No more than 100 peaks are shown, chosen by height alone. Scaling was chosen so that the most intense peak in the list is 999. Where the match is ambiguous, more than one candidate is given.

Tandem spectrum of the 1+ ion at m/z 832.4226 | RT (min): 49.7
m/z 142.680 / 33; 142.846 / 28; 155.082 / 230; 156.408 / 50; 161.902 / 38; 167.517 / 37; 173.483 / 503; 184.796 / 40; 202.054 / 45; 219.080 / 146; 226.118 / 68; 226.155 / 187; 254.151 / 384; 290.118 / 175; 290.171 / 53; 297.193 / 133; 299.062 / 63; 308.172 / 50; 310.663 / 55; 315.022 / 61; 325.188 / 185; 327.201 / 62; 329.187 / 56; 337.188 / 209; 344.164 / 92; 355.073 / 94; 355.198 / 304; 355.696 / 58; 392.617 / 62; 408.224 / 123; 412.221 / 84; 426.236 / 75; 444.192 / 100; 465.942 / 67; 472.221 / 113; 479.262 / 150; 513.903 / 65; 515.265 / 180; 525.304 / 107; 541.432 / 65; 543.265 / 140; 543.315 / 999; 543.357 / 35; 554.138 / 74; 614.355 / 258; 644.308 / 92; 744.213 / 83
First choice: AM[Oxidation]APGVTGL
P(correct): 99%
Mods: oxidation on M2 | Elemental formula: C35H61N9O12S | Monoisotopic mass: 831.4160 Da | Explained intensity: 58% | Backbone bonds with an ion: 5 of 8 | Protein: Ubiquitin carboxyl-terminal hydrolase 49 (USP49, Q70CQ1) | Position in protein: 247-255 | Species: Homo sapiens | Order not fixed by the main ion series: A1-M2, P4-G5, G8-L9
Ions assigned: b2-CH4SO at 155.082 | b2 at 219.080 | b3-CH4SO at 226.118 | PGV internal at 254.151 | b3 at 290.118 | y3 at 290.171 | APGV internal at 325.188 | PGVT internal at 355.198 | PGVTG internal at 412.221 | b5 at 444.192 | b6-CH4SO at 479.262 | a6 at 515.265 | y6-H2O at 525.304 | b6 at 543.265 | y6 at 543.315 | y7 at 614.355 | b7 at 644.308

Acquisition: Sampled organism(s): Homo sapiens. Conditions of this sample: run type: fraction series; strain: SK-N-MC expressing HLA-A*02:01; material: cells; health: Ewing sarcoma; treatment: untreated; extract: HLA class I peptides (bb7.2 immunoprecipitation); fraction: 7. Take into account that no protease digestion was applied to these peptides. MS used: Orbitrap Fusion.